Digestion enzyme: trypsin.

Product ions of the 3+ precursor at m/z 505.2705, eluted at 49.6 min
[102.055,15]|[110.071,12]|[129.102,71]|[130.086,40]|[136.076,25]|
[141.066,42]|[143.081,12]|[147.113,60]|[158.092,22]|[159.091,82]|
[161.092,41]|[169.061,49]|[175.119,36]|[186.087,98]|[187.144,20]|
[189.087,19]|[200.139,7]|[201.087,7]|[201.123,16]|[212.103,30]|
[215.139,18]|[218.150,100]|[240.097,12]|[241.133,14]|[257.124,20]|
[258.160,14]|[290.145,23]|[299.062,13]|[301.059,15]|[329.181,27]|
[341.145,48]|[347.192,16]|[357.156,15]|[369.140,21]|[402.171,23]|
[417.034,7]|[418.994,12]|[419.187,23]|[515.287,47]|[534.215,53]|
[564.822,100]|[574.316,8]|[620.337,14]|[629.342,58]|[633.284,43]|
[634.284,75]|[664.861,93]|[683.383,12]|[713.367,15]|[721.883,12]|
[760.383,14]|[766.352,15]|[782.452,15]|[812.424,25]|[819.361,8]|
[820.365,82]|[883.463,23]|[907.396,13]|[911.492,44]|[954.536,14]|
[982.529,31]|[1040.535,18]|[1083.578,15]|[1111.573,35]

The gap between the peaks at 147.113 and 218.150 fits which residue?
A difference of 71.037 is observed; it matches alanine (A), residue mass 71.037.

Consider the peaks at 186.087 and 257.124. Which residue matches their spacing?
Spacing 71.037 -> alanine (A), residue mass 71.037.

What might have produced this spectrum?
* ANAEVLRGEGAVEAK, secure, 99%

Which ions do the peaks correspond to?
y2+ at 218.150, y11++ at 564.822, b2+ at 186.087, y13++ at 664.861, y1-H2O+ at 129.102, y1+ at 147.113, y12++ at 629.342, b2-NH3+ at 169.061, y10++ at 515.287, y1-NH3+ at 130.086, y3-H2O+ at 329.181, a2+ at 158.092, b4-NH3+ at 369.140, b3+ at 257.124, y2-NH3+ at 201.123, y3+ at 347.192, y14-NH3++ at 713.367, immonium E at 102.055, y12-H2O++ at 620.337, y8+ at 760.383, y14++ at 721.883, b3-NH3+ at 240.097, y6+ at 574.316, y2-H2O+ at 200.139, int. AE at 201.087

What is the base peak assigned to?
Ion: y2+. m/z: 218.150. Corresponds to the last 2 residues (AK), charge 1+.

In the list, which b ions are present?
b2 and b3.